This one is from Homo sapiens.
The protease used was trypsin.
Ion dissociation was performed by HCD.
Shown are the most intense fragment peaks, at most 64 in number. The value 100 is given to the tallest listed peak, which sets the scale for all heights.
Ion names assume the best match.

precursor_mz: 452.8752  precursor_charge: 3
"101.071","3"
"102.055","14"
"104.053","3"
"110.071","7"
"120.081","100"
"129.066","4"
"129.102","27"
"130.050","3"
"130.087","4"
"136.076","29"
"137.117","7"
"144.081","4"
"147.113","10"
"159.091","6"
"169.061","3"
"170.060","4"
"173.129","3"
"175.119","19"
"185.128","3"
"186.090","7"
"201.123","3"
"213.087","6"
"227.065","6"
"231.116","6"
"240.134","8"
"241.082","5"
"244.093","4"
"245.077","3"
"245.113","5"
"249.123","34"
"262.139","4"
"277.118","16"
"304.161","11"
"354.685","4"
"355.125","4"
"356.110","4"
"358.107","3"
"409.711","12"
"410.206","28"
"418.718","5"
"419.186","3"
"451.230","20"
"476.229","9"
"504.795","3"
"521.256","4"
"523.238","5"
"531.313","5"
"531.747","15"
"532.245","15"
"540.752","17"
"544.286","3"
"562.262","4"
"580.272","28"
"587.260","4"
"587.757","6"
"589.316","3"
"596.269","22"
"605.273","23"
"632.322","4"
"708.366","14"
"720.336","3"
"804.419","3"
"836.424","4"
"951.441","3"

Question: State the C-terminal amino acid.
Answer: Arginine, R.

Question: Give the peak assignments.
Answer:
175.119  y(1) +R
304.161  y(2) +E
451.230  y(3) +F
580.272  y(4) +E
708.366  y(5) +K
354.685  y(5)^2
836.424  y(6) +Q
418.718  y(6)^2
951.441  y(7) +N(+0.98)
476.229  y(7)^2
540.752  y(8)^2 +E
605.273  y(9)^2 +E
277.118  b(2) +FE
562.262  y(4)-H2O
409.711  y(6)-H2O^2
410.206  y(6)-NH3^2
531.747  y(8)-H2O^2
596.269  y(9)-H2O^2
249.123  a(2)
227.065  int EN(+0.98)-H2O
244.093  int N(+0.98)Q
245.077  int EN(+0.98)
101.071  immonium Q
102.055  immonium E
120.081  immonium F
532.245  y(8)-H2O^2 M+1

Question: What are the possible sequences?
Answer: FEEN(+0.98)QKEFER
Assignment confidence: 0.98